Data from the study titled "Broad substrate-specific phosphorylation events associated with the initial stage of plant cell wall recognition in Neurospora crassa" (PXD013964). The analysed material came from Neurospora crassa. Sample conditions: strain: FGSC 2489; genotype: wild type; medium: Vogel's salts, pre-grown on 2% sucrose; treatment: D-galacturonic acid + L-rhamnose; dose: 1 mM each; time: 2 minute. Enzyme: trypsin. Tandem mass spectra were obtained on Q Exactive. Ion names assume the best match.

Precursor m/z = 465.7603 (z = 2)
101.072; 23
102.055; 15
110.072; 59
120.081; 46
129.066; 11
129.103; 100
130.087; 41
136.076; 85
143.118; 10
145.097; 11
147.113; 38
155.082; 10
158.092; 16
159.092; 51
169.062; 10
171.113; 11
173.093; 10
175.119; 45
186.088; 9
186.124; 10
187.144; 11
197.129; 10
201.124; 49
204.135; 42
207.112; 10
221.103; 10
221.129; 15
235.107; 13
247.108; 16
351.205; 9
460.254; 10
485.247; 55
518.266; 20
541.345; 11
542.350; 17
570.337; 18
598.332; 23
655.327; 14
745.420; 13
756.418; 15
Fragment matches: {"y1-H2O": 129.10, "b4": 485.25, "imm. W": 159.09, "y1-NH3": 130.09, "y1": 147.11, "imm. Q": 101.07, "b5": 598.33, "a5": 570.34, "y6-H2O": 756.42, "imm. E": 102.06}
Ranking:
  RQAEIWK (prob. 98%)
PTMs: none | Intensity explained: 38% | Bond coverage: 3 of 6 | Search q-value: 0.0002 | Protein match: 5-oxoprolinase (NCU04569, V5INS7) | Residues: 844-850 | Protein's organism: Neurospora crassa | Precursor neutral mass: 929.506 Da | Order not shown by the fragments: R1-E4